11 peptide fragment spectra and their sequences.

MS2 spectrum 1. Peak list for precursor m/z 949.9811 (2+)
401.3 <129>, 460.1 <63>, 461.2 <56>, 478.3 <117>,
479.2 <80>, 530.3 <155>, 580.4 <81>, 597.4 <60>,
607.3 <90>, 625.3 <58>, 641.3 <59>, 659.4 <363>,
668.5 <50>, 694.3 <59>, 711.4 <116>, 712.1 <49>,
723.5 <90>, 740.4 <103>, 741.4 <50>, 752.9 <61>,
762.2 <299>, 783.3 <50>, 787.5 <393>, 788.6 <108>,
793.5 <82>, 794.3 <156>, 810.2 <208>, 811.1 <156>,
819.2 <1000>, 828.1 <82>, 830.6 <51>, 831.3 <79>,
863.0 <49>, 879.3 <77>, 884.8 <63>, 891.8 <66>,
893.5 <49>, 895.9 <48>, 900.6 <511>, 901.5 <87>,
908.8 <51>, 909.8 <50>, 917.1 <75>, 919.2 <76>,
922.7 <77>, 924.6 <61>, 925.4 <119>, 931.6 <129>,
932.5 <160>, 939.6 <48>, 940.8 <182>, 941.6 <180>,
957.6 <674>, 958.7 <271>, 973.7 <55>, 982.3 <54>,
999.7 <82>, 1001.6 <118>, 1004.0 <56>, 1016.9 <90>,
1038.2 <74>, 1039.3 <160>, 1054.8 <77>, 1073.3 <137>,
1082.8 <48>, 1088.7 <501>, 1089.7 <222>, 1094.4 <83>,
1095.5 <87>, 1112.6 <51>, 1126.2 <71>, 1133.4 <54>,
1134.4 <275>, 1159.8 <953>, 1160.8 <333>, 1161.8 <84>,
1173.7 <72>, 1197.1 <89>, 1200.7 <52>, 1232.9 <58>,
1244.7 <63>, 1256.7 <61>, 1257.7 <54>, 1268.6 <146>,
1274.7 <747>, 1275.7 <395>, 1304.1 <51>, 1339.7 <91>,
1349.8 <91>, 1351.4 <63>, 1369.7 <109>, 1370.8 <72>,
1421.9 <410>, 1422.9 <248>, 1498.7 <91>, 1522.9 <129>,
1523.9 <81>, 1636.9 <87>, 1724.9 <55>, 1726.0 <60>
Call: VYNTFDAMGLKEELLR 99%
Ion assignments:
- y3, 401.3
- y4, 530.3
- y5, 659.4
- y6, 787.5
- y7, 900.6
- y8, 957.6
- y9, 1088.7
- y10, 1159.8
- y10++, 580.4
- y11, 1274.7
- y12, 1421.9
- y12++, 711.4
- y13, 1522.9
- y13++, 762.2
- y14, 1636.9
- y14++, 819.2
- b4, 478.3
- b5, 625.3
- b6, 740.4
- b10, 1112.6
- b12, 1369.7
- b13, 1498.7
- b15, 1724.9
- y8-H2O, 939.6
- y11-H2O, 1256.7
- b5-H2O, 607.3
- b6-NH3, 723.5
- b7-H2O, 793.5
- b7-NH3, 794.3
- b8-H2O, 924.6
- b8-NH3, 925.4
- b10-NH3, 1095.5
- a5, 597.4
- b6 isotope, 741.4
- y6 isotope, 788.6
- y7 isotope, 901.5
- y8 isotope, 958.7
- y9 isotope, 1089.7
- y10 isotope, 1160.8
- y11 isotope, 1275.7
- b12 isotope, 1370.8
- y12 isotope, 1422.9
- y13 isotope, 1523.9
- b15 isotope, 1726.0

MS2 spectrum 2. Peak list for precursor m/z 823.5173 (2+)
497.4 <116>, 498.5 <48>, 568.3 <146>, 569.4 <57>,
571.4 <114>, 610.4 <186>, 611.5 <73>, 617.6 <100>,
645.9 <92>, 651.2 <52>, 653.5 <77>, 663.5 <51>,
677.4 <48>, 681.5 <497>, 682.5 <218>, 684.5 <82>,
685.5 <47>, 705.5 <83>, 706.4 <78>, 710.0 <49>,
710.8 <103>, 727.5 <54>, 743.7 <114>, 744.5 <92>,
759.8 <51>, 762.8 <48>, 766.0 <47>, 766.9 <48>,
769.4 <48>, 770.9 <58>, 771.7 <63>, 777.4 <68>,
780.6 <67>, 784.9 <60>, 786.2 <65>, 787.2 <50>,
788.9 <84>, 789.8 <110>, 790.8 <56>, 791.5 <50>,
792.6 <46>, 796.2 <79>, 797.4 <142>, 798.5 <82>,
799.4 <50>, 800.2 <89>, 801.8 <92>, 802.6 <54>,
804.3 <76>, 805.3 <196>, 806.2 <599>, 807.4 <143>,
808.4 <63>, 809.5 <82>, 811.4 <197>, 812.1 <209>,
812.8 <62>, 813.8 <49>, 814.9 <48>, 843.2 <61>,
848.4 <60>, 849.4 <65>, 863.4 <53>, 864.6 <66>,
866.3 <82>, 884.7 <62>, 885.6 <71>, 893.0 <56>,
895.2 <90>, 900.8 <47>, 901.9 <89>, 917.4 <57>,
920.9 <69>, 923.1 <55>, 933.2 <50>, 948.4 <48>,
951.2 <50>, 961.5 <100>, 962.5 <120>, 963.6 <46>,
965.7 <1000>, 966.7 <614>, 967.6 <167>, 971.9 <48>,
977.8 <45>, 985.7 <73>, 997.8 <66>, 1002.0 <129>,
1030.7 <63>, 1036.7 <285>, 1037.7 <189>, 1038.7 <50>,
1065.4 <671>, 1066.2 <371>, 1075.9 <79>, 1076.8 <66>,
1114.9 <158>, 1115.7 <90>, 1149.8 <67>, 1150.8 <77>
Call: AGIIAALAPALLPLVSR 99%
Ion assignments:
- y5, 571.4
- y6, 684.5
- y9, 965.7
- y10, 1036.7
- y11, 1149.8
- b6, 497.4
- b7, 610.4
- b8, 681.5
- y7-NH3, 780.6
- b8-H2O, 663.5
- b6 isotope, 498.5
- b7 isotope, 611.5
- b8 isotope, 682.5
- y6 isotope, 685.5
- y9 isotope, 966.7
- y10 isotope, 1037.7

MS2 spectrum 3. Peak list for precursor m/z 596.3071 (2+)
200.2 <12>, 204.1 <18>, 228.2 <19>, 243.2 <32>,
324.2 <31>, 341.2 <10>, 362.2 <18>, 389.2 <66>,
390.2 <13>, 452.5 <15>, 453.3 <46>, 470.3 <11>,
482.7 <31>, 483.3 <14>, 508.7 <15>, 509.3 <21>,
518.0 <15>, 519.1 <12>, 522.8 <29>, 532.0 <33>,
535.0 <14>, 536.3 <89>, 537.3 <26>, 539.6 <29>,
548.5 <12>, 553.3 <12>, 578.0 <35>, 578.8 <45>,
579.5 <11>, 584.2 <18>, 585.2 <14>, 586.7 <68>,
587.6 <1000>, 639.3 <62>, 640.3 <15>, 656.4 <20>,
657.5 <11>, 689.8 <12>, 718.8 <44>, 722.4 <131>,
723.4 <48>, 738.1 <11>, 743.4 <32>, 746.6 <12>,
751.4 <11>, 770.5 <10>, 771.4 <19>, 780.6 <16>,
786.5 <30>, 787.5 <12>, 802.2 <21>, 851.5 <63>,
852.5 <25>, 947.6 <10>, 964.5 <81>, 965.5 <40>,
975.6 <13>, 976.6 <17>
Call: QVLEWFGQGK 99%
Ion assignments:
- y4, 389.2
- y5, 536.3
- y6, 722.4
- y7, 851.5
- y8, 964.5
- y8++, 482.7
- b3-NH3, 324.2
- b4-NH3, 453.3
- b5-NH3, 639.3
- b6-NH3, 786.5
- precursor-H2O++, 587.6
- y4 isotope, 390.2
- y5 isotope, 537.3
- b5-NH3 isotope, 640.3
- y6 isotope, 723.4
- b6-NH3 isotope, 787.5
- y7 isotope, 852.5
- y8 isotope, 965.5

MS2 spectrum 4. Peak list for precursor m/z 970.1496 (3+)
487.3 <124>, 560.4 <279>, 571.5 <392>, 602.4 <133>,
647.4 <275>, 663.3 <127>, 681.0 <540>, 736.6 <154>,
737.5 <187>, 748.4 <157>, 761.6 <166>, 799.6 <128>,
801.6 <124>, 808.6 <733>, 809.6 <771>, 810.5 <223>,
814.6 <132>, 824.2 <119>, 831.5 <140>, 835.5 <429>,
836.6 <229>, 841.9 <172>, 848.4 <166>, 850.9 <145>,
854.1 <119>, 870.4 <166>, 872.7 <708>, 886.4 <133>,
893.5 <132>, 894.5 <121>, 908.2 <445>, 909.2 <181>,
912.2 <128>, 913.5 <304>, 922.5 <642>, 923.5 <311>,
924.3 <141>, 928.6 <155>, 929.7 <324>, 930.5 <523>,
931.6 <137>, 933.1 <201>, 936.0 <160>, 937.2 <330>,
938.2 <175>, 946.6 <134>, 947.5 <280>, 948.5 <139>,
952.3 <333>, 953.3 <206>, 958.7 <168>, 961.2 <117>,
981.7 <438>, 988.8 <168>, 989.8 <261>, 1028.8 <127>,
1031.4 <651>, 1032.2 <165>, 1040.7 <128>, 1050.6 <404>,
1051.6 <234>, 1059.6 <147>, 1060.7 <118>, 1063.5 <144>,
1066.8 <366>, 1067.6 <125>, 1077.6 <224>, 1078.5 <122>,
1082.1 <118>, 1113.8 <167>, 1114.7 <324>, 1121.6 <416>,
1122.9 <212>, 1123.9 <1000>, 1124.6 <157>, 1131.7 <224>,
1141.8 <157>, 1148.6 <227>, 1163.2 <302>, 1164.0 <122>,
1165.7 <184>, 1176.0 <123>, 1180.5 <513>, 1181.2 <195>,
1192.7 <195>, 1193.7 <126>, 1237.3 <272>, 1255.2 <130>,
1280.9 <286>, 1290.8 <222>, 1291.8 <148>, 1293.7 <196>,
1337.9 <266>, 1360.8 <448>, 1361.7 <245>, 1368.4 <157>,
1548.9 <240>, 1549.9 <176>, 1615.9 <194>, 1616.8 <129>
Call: YANSNLNAVFAKPSAPAAAQSSTSGTINR 99%
Ion assignments:
- y5, 560.4
- y7, 748.4
- y8, 835.5
- y9, 922.5
- y10, 1050.6
- y11, 1121.6
- y12, 1192.7
- y14, 1360.8
- y14++, 681.0
- y17, 1615.9
- y17++, 808.6
- y18++, 872.7
- y19++, 908.2
- y20++, 981.7
- y21++, 1031.4
- y22++, 1066.8
- y23++, 1123.9
- y24++, 1180.5
- y25++, 1237.3
- y26++, 1280.9
- y27++, 1337.9
- b8, 848.4
- b9, 947.5
- b11, 1165.7
- b12, 1293.7
- b15, 1548.9
- b23++, 1131.7
- b10-NH3, 1077.6
- b11-NH3, 1148.6
- b16-H2O++, 814.6
- y6 or b12++, 647.4
- y8 isotope, 836.6
- y9 isotope, 923.5
- b9 isotope, 948.5
- y10 isotope, 1051.6
- b10-NH3 isotope, 1078.5
- y12 isotope, 1193.7
- y14 isotope, 1361.7
- b15 isotope, 1549.9
- y17 isotope, 1616.8

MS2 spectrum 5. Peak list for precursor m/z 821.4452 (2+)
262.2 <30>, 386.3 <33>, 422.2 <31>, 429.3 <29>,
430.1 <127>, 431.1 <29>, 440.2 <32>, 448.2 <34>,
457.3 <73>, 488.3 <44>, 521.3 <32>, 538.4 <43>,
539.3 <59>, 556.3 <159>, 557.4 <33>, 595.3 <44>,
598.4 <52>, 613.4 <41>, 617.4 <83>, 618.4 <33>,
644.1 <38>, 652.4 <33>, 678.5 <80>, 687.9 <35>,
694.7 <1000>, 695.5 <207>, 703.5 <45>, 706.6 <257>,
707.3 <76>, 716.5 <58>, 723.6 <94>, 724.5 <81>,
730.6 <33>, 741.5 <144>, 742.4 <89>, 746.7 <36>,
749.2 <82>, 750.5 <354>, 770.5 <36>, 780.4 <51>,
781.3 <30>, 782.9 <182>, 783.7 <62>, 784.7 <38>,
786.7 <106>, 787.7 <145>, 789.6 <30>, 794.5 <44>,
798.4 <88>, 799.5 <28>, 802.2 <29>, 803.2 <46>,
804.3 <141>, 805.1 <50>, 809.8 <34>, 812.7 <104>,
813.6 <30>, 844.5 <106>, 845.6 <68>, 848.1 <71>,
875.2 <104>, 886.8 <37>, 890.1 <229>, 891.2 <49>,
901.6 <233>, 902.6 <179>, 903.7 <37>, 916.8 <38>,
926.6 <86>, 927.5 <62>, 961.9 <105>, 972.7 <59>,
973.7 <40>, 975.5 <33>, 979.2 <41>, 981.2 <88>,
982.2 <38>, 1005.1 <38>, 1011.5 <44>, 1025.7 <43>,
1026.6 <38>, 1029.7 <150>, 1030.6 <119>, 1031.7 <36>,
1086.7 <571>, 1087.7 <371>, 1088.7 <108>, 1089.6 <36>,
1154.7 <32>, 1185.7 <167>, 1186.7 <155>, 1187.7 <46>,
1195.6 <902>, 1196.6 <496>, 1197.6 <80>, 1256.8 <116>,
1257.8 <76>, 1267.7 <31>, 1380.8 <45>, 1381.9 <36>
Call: TGQVAVGGAGGAVELLSR 99%
Ion assignments:
- y2, 262.2
- y4, 488.3
- y5, 617.4
- y6, 716.5
- y7, 787.7
- y8, 844.5
- y9, 901.6
- y10, 972.7
- y11, 1029.7
- y12, 1086.7
- y13, 1185.7
- y14, 1256.8
- y15++, 678.5
- b4, 386.3
- b5, 457.3
- b6, 556.3
- b7, 613.4
- b9, 741.5
- b10, 798.4
- b12, 926.6
- b13, 1025.7
- b14, 1154.7
- b15, 1267.7
- b16, 1380.8
- b6-H2O, 538.4
- b6-NH3, 539.3
- b7-H2O, 595.3
- b8-H2O, 652.4
- a5, 429.3
- precursor-H2O++, 812.7
- b6 isotope, 557.4
- y5 isotope, 618.4
- b9 isotope, 742.4
- b10 isotope, 799.5
- y8 isotope, 845.6
- b12 isotope, 927.5
- y10 isotope, 973.7
- y11 isotope, 1030.6
- y12 isotope, 1087.7
- y13 isotope, 1186.7
- y14 isotope, 1257.8
- b16 isotope, 1381.9

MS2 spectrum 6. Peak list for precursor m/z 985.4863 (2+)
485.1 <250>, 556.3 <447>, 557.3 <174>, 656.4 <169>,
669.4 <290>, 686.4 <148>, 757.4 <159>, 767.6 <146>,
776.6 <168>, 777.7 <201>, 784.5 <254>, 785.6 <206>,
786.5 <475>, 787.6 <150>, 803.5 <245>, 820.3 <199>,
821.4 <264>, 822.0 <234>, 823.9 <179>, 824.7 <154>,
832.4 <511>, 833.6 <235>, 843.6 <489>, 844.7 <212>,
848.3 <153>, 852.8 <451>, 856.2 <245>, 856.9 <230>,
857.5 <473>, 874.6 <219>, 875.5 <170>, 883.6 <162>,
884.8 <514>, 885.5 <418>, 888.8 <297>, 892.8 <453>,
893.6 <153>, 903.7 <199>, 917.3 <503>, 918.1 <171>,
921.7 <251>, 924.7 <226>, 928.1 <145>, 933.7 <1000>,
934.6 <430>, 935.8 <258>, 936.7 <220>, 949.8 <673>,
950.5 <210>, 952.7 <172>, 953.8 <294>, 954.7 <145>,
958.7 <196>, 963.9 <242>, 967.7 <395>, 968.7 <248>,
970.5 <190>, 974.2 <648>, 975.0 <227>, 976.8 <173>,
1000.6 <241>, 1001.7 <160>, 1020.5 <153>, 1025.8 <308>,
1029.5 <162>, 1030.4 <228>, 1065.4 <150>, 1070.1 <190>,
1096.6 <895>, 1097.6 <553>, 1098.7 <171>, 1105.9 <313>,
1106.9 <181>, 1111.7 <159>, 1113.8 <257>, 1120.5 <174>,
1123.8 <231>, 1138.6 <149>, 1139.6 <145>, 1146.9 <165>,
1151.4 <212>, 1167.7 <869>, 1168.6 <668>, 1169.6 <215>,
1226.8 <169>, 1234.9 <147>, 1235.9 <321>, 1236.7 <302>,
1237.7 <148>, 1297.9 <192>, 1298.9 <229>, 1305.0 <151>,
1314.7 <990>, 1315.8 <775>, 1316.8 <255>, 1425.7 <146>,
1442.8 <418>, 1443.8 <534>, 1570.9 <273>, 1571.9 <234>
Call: VSAAAQQFAYTYLSQHGK 99%
Ion assignments:
- y5, 556.3
- y6, 669.4
- y7, 832.4
- y8, 933.7
- y9, 1096.6
- y10, 1167.7
- y11, 1314.7
- y12, 1442.8
- y13, 1570.9
- y16++, 892.8
- b7, 656.4
- b8, 803.5
- b9, 874.6
- b11, 1138.6
- y12-NH3, 1425.7
- b10-NH3, 1020.5
- b11-H2O, 1120.5
- precursor-H2O++, 976.8
- y5 isotope, 557.3
- y7 isotope, 833.6
- y8 isotope, 934.6
- y9 isotope, 1097.6
- y10 isotope, 1168.6
- y11 isotope, 1315.8
- y13 isotope, 1571.9

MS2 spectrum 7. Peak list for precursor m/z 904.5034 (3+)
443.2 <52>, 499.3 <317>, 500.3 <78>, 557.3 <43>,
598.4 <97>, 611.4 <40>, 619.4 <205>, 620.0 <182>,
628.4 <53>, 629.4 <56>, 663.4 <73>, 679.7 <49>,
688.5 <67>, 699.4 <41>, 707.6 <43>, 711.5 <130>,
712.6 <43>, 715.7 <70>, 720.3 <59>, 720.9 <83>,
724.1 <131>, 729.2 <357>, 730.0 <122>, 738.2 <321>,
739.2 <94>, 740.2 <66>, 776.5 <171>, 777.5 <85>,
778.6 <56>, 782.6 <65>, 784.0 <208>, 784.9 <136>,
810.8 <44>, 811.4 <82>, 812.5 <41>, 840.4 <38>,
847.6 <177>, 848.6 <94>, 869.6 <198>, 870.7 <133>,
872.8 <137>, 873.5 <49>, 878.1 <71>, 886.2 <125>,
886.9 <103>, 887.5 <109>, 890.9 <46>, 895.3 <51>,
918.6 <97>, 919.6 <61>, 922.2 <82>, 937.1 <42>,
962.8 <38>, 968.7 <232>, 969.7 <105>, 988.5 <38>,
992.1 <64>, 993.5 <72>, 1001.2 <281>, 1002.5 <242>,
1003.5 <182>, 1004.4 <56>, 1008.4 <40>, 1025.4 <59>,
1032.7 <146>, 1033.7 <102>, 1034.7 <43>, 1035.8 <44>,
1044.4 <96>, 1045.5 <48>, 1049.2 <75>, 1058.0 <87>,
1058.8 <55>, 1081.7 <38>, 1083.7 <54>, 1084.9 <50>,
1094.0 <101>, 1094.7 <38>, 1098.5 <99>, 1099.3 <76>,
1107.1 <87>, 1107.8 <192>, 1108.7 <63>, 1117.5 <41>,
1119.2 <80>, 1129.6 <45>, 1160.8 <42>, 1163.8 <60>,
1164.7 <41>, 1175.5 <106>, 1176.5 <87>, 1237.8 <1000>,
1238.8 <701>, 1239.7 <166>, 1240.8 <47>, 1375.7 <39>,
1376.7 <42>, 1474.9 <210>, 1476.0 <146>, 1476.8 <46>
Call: VLELAHIAANKNTVPGDVSALVPGGLR 99%
Ion assignments:
- y5, 499.3
- y6, 598.4
- y7, 711.5
- y8, 782.6
- y9, 869.6
- y11, 1083.7
- y13, 1237.8
- y13++, 619.4
- y21++, 1025.4
- y22++, 1094.0
- b6, 663.4
- b8, 847.6
- b9, 918.6
- b10, 1032.7
- b11, 1160.8
- b13++, 688.5
- b14, 1474.9
- b14++, 738.2
- b17++, 872.8
- b18++, 922.2
- b20++, 1001.2
- b21++, 1058.0
- b22++, 1107.1
- b14-H2O++, 729.2
- b7 or y16++, 776.5
- y10 or y20++, 968.7
- y5 isotope, 500.3
- y7 isotope, 712.6
- b8 isotope, 848.6
- y9 isotope, 870.7
- b9 isotope, 919.6
- b10 isotope, 1033.7
- y13 isotope, 1238.8
- b14 isotope, 1476.0

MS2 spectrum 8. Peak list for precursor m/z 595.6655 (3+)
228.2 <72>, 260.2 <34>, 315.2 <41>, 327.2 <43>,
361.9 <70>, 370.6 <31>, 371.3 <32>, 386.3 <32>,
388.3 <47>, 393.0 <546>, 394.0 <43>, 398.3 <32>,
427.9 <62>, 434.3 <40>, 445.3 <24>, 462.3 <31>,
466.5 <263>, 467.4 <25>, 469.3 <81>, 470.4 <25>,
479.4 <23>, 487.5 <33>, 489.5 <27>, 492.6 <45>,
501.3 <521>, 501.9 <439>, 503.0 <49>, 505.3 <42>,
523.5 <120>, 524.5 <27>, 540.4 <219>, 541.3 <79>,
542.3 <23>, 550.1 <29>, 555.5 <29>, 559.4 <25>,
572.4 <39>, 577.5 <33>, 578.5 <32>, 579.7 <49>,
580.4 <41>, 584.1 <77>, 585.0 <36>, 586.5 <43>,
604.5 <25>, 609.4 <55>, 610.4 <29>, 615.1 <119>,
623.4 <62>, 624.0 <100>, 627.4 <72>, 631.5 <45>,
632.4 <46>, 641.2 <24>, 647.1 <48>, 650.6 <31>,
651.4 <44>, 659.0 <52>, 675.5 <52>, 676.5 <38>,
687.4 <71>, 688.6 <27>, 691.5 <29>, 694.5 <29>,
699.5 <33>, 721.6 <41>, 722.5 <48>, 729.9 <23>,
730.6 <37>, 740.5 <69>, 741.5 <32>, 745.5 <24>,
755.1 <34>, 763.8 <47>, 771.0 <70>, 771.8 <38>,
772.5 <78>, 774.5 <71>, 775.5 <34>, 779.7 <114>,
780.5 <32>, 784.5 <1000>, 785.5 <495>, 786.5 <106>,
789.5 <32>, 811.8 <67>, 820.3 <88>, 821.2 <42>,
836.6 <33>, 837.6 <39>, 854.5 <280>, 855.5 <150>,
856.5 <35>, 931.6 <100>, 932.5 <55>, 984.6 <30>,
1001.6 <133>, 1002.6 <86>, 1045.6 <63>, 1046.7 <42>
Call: VQVAAASLNFPDALQIK 99%
Ion assignments:
- y2, 260.2
- y3, 388.3
- y5, 572.4
- y6, 687.4
- y7, 784.5
- y7++, 393.0
- y8, 931.6
- y8++, 466.5
- y9, 1045.6
- y9++, 523.5
- y15++, 779.7
- b2, 228.2
- b3, 327.2
- b4, 398.3
- b5, 469.3
- b6, 540.4
- b7, 627.4
- b8, 740.5
- b9, 854.5
- b10, 1001.6
- b16++, 820.3
- b7-H2O, 609.4
- y4 or b10++, 501.3
- b5 isotope, 470.4
- b6 isotope, 541.3
- y6 isotope, 688.6
- b8 isotope, 741.5
- y7 isotope, 785.5
- b9 isotope, 855.5
- y8 isotope, 932.5
- b10 isotope, 1002.6
- y9 isotope, 1046.7

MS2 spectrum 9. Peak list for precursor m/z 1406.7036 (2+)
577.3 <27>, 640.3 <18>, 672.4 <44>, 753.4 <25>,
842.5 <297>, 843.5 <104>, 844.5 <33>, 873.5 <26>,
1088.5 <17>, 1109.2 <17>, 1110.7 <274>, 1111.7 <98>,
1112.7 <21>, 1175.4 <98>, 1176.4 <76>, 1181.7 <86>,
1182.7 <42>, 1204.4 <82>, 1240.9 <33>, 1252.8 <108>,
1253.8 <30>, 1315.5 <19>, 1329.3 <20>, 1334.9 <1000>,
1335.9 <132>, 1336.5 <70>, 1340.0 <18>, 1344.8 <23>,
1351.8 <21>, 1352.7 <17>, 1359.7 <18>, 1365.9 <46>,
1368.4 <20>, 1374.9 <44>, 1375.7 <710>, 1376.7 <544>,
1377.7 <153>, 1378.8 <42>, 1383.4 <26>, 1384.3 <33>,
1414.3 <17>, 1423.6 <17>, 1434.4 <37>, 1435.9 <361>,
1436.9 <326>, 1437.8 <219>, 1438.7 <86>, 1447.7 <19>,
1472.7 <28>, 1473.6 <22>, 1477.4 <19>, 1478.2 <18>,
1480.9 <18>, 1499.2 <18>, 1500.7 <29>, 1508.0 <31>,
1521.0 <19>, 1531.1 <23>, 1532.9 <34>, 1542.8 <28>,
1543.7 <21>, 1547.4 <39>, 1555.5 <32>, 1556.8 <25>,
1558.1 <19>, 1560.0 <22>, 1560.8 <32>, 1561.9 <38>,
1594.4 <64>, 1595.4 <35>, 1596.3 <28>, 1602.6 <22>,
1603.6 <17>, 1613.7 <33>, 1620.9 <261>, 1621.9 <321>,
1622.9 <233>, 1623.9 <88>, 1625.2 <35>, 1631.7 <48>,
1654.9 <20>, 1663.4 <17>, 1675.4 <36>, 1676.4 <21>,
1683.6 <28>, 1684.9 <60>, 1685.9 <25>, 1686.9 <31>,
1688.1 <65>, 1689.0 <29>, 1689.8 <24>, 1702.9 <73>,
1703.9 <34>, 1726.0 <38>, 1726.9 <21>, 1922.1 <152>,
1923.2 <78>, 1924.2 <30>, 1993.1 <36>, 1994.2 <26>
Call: TFGVDASAAAPVAM(+15.99)AAIAAPGAAAAPAVEEK 90%
Ion assignments:
- y6, 672.4
- y12, 1110.7
- y13, 1181.7
- y14, 1252.8
- y15, 1365.9
- y16, 1436.9
- y17, 1508.0
- y19, 1726.0
- y21, 1922.1
- y22, 1993.1
- b17, 1560.8
- b19, 1702.9
- b10-H2O, 873.5
- b17-H2O, 1542.8
- b19-H2O, 1684.9
- a17, 1532.9
- y12 isotope, 1111.7
- y13 isotope, 1182.7
- y14 isotope, 1253.8
- y16 isotope, 1437.8
- b17-H2O isotope, 1543.7
- b17 isotope, 1561.9
- b19-H2O isotope, 1685.9
- b19 isotope, 1703.9
- y19 isotope, 1726.9
- y21 isotope, 1923.2
- y22 isotope, 1994.2

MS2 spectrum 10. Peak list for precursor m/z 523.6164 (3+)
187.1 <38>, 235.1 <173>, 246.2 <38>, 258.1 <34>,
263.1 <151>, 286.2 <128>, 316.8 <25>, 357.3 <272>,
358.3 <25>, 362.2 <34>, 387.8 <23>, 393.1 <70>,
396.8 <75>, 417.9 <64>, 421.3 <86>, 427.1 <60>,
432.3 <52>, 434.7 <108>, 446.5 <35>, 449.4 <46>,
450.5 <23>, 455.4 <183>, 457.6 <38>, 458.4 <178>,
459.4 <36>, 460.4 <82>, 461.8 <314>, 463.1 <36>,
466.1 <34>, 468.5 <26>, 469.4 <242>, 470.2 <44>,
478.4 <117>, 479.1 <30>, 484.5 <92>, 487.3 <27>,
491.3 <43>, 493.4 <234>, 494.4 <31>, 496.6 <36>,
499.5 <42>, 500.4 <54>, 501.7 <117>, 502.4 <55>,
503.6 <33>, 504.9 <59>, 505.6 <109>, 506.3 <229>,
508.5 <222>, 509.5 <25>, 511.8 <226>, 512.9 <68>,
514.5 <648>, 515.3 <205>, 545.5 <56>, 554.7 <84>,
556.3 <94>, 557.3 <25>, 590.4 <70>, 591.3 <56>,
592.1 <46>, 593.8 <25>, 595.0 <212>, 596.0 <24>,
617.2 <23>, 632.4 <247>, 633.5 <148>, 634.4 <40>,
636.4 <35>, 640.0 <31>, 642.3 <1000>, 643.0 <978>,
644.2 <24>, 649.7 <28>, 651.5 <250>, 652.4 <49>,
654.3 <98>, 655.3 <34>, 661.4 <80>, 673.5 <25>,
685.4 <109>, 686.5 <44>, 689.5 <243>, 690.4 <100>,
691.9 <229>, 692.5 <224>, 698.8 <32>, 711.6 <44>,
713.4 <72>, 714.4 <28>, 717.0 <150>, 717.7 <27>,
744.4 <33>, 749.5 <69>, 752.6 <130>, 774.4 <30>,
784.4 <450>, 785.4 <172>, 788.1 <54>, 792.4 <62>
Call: ADVPRDPWSTVVVK 99%
Ion assignments:
- y2, 246.2
- y5, 545.5
- y6, 632.4
- y8++, 458.4
- y11++, 642.3
- y12++, 691.9
- y12+++, 461.8
- b2, 187.1
- b3, 286.2
- b6, 654.3
- b8++, 469.4
- b8-H2O++, 460.4
- b6 isotope, 655.3

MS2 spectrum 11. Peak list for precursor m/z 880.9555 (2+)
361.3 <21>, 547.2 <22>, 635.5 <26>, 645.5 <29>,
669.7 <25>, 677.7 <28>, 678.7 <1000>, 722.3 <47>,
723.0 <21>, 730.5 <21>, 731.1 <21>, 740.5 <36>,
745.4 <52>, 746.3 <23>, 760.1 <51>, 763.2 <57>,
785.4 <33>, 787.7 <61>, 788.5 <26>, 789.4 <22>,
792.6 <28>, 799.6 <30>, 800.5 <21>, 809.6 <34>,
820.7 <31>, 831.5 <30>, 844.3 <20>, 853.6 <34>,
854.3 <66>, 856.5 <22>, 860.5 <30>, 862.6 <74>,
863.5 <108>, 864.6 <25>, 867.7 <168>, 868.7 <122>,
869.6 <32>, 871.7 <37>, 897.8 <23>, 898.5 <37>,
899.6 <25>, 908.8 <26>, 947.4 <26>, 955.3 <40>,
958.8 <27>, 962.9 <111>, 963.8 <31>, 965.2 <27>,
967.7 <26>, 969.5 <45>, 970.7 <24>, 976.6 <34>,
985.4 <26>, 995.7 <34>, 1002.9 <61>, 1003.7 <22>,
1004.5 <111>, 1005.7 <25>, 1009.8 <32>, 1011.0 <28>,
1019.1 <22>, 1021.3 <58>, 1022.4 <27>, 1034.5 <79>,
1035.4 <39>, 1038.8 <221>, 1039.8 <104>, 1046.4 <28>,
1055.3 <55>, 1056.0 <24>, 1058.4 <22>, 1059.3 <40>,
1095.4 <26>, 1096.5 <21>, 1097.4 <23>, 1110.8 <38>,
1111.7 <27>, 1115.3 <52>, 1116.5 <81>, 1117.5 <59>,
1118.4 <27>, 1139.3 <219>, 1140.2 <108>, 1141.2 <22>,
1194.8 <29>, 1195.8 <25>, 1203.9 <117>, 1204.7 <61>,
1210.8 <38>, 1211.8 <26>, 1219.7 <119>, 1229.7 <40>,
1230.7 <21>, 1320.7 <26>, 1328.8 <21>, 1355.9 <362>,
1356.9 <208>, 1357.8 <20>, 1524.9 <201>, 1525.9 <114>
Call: VHPVVLFAIC(+57.02)DAYTR 90%
Ion assignments:
- y6, 785.4
- y7, 898.5
- y8, 969.5
- y9, 1116.5
- y10, 1229.7
- y13, 1524.9
- b6, 645.5
- b8, 863.5
- b9, 976.6
- b8 isotope, 864.6
- y7 isotope, 899.6
- y8 isotope, 970.7
- y9 isotope, 1117.5
- y10 isotope, 1230.7
- y13 isotope, 1525.9

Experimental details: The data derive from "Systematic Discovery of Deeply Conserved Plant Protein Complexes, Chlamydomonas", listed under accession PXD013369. Taxonomy: Chlamydomonas reinhardtii. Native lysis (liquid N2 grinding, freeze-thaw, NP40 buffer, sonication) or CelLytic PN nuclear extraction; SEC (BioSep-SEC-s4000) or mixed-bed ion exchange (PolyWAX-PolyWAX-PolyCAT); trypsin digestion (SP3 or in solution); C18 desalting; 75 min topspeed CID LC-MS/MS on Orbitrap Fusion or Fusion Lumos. Recorded for this sample: run type: fraction series; strain: UTEX 2337 (cell wall-less); material: whole cells; extract: nuclear extract (CelLytic PN kit); method: size exclusion fractionation (BioSep-SEC-s4000), Orbitrap Fusion; fraction: 34. The proteins were cleaved with trypsin. Fragment tolerance: 0.5 m/z.